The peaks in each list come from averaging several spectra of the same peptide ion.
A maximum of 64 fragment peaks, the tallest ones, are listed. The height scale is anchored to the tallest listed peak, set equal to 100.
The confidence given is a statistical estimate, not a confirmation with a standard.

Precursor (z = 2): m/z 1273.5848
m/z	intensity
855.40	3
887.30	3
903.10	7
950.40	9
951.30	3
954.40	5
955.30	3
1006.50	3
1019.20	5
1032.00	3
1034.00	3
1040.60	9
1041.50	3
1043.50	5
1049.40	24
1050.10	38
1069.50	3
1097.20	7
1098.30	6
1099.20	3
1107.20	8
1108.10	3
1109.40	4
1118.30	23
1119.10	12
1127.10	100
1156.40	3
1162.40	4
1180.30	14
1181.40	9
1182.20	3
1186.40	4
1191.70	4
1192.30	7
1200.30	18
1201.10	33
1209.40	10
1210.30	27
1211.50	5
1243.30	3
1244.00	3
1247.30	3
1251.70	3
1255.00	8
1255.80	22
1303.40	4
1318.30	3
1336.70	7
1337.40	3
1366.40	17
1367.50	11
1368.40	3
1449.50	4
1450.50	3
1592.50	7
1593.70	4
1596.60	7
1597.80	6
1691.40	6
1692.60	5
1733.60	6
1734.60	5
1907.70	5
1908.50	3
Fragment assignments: 1049.40 = y17^2, 1097.20 = b8, 1098.30 = b8 iso1, 1118.30 = b18-17^2 or b18-18^2, 1127.10 = b18^2, 1162.40 = y10-18, 1180.30 = y10, 1181.40 = y10 iso1, 1192.30 = b9-18, 1200.30 = b19^2, 1210.30 = b9, 1211.50 = b9 iso1, 1366.40 = b10, 1367.50 = b10 iso1, 1449.50 = y12, 1450.50 = y12 iso1, 1592.50 = b12, 1593.70 = b12 iso1, 1596.60 = y13, 1733.60 = y14, 1734.60 = y14 iso1, 1907.70 = b15, 1908.50 = b15 iso1
Putative peptide: WFDSNYHFLRPEVSEETDFK, 99%
Intensity explained: 54%; Taxon: Schizosaccharomyces pombe; Order taken from the database: W1-D3, S4-Y6, P11-E12, V13-E15, E16-D18

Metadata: The sample comes from Schizosaccharomyces pombe. The fragments were produced by CID. Fragment m/z values are accurate only to about 0.5.